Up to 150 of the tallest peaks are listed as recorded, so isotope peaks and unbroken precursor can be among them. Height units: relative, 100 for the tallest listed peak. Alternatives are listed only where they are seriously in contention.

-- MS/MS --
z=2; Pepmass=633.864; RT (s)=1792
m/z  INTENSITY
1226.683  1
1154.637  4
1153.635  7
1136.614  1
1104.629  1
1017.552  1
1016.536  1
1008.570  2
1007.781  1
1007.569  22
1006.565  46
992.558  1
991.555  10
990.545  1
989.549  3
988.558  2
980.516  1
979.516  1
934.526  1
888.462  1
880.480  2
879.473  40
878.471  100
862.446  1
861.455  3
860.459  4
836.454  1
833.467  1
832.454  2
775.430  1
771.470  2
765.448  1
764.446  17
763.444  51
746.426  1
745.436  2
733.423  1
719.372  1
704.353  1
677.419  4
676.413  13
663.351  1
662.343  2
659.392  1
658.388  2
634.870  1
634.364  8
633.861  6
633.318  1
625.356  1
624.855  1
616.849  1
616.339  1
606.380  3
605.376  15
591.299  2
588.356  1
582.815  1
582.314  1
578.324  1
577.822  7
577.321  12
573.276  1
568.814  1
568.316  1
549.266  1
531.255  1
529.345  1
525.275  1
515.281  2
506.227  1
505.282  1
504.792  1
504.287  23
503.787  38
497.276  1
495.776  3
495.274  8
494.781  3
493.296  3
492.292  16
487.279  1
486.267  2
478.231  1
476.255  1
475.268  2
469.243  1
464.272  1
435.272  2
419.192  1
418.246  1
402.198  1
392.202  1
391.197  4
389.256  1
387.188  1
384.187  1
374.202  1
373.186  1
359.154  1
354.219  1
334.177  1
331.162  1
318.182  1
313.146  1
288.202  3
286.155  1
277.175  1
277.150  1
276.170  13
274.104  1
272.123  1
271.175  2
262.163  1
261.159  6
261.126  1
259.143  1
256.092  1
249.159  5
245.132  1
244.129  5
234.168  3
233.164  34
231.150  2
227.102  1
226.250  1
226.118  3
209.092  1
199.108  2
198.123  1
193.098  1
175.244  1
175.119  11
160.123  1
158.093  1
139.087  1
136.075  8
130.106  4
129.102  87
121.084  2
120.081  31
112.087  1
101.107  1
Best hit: LFKDSALGFLR
Reliability: 0.99
Modified residues: none
Calculated mass: 1265.7132 Da
Observed mass: 1265.713 Da
Residues the ladder does not order: none
Matched peaks: y(8) 878.471 | y(7) 763.444 | y(9) 1006.565 | y(8) isotope 879.473 | y(9)^2+ 503.787 | a(2) 233.164 | immonium F 120.081 | y(9)^2+ isotope 504.287 | y(9) isotope 1007.569 | y(7) isotope 764.446 | y(4) 492.292 | y(5) 605.376 | internal-FK 276.170 | y(6) 676.413 | y(10)^2+ 577.321 | y(1) 175.119 | y(9)-NH3^2+ 495.274 | p^2+ isotope 634.364 | y(10) 1153.635 | y(10)^2+ isotope 577.822 | p^2+ 633.861 | b(2) 261.159 | internal-KD 244.129 | y(8)-H2O 860.459 | y(6) isotope 677.419 | internal-FKD 391.197 | y(10) isotope 1154.637 | y(4) isotope 493.296 | a(2) isotope 234.168 | y(8)-H2O isotope 861.455 | y(9)-NH3^2+ isotope 495.776 | y(5) isotope 606.380 | y(9)-H2O^2+ 494.781 | y(2) 288.202 | b(4)-H2O 486.267 | y(8) 2nd isotope 880.480 | y(3) 435.272 | y(2)-NH3 271.175 | b(6) 662.343 | y(9) 2nd isotope 1008.570 | y(9)-H2O 988.558 | b(8) 832.454 | immonium F isotope 121.084 | y(7)-H2O 745.436 | y(4)-NH3 475.268 | y(1)-NH3 158.093 | internal-KDS 331.162 | immonium K 101.107 | internal-KDSA 402.198 | y(10)-H2O^2+ 568.316 | p-H2O^2+ isotope 625.356 | p-H2O^2+ 624.855 | y(7) 2nd isotope 765.448 | y(9)^2+ 2nd isotope 504.792 | internal-FK isotope 277.175 | internal-LGF 318.182 | internal-DSAL 387.188 | internal-DSA-H2O 256.092 | internal-DSA 274.104 | b(3) 389.256 | b(9) 979.516 | b(6) isotope 663.351 | b(7) 775.430 | b(2) isotope 262.163 | y(3)-NH3 418.246 | y(10)^2+ 2nd isotope 578.324 | y(10)-H2O^2+ isotope 568.814 | immonium R-NH3 112.087 | internal-FKD isotope 392.202 | internal-KD isotope 245.132 | p^2+ 2nd isotope 634.870 | b(9) isotope 980.516 | internal-FKDS 478.231 | y(10)-NH3 1136.614

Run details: The sample was digested using trypsin. The instrument used was Orbitrap Exploris 480.